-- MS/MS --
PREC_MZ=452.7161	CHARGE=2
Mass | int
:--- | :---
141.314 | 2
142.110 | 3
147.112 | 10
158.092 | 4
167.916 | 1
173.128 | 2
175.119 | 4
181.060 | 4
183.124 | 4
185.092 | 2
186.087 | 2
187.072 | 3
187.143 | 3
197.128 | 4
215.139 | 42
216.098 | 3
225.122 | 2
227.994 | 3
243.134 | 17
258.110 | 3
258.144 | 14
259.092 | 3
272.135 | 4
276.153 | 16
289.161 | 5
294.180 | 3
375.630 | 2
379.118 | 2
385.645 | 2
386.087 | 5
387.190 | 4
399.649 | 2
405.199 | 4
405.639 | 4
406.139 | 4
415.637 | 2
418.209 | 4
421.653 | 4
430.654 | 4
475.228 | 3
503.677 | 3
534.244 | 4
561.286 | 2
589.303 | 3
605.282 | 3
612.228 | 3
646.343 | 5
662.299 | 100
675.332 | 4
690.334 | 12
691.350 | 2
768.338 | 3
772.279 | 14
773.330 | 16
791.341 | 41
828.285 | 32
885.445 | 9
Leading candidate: LEGAEEEK
Reliability: confident, 99%
PTMs: none
Elemental formula: C37H61N9O17
Monoisotopic mass: 903.4185 Da
Intensity explained: 60%
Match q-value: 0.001
Source protein: SWI/SNF complex subunit SMARCC1 (SMARCC1, Q92922)
Residues: 773-780
Protein's organism: Homo sapiens
Neutral mass: 903.418 Da
Ions assigned:
147.112 → y1+
187.072 → int EG
215.139 → a2+
225.122 → b2-H2O+
243.134 → b2+
258.110 → int EGA
258.144 → y2-H2O+
259.092 → int EE
276.153 → y2+
387.190 → y3-H2O+
405.199 → y3+
534.244 → y4+
605.282 → y5+
662.299 → y6+
773.330 → y7-H2O+
791.341 → y7+

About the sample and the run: Derived from Homo sapiens. Conditions of this sample: strain: HCT116; material: cells; treatment: doxorubicin and biotin; dose: doxorubicin 1 µM; biotin 50 µM; time: 24 h; medium: McCoy's 5A with dialyzed FBS; extract: streptavidin enrichment of biotinylated proteins. enzyme=trypsin. Instrument = Q Exactive. Note that fragments of known charge are reported as if singly charged.